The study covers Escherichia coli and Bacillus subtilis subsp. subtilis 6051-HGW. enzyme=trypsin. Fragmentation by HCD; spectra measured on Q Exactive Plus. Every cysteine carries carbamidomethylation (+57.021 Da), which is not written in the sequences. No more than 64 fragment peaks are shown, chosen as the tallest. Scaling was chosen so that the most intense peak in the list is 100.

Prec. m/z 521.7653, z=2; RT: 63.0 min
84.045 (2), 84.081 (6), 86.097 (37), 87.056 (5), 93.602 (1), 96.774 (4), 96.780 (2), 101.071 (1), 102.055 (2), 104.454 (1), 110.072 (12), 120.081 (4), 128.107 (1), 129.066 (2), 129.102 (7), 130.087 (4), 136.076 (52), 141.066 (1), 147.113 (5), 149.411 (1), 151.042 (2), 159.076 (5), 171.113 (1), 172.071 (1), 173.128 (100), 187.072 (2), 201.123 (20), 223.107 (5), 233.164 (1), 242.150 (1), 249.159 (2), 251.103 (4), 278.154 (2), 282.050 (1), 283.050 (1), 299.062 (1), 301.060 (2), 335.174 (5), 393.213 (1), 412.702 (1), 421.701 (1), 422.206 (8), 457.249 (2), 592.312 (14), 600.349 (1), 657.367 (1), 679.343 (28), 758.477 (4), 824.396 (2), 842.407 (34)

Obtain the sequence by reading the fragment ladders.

From precursor m/z 521.7653 and charge 2+, the neutral mass comes to 1041.516 Da.

The y ladder begins at 19.018 (water plus a proton) and is read from the C-terminus:
y1 147.113: +128.095 = K
y2 278.154: +131.041 = M
y3 335.174: +57.020 = G
y4 422.206: +87.032 = S
y6 592.312: +170.106 = possibly A + V, or G + L/I
y7 679.343: +87.031 = S
y8 842.407: +163.064 = Y
What remains between the final y ion and the whole peptide (MH+)? 200.12 = possibly L/I + S, or T + V

Reading, N- to C-terminus: <200.12>YS<170.106>SGMK (unresolved stretches are given as masses).

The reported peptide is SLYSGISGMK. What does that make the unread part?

Gap 200.12 -> SL (200.116)
Gap 170.106 -> GI (170.106)
Peptide mass: 1041.516 Da (calculated).

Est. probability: 0.99
Ion assignments: a2 173.128, imm Y 136.076, imm L/I 86.097, y8 842.407, y7 679.343, b2 201.123, y6 592.312, y4 422.206, y1-H2O 129.102, imm K-NH3 84.081, internal YS-CO 223.107, y1 147.113, y3 335.174, internal YS 251.103, y1-NH3 130.087, y2 278.154, y8-H2O 824.396, y8-H2O²⁺ 412.702, internal GI 171.113